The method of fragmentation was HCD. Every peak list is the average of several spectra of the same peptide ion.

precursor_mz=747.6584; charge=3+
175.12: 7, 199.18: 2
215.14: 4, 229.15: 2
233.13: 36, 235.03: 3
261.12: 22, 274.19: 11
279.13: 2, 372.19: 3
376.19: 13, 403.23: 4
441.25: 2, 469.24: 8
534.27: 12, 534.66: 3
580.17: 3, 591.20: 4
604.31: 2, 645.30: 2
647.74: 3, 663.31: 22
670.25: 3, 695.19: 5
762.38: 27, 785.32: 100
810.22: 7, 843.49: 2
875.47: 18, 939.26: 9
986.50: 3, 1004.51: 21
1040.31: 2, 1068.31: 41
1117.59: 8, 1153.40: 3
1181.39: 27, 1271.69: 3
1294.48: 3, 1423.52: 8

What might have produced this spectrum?
C(cm)DM(ox)VDDEELLELVEMEVR (secure, 99%)

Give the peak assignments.
y1 (175.12) | y2 (274.19) | y3 (403.23) | y4 (534.27) | y5-H2O (645.30) | y5 (663.31) | y6 (762.38) | y7 (875.47) | y8-H2O (986.50) | y8 (1004.51) | y9 (1117.59)

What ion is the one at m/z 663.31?
m/z 663.31 = y5; the last 5 residues (EMEVR), charge 1+.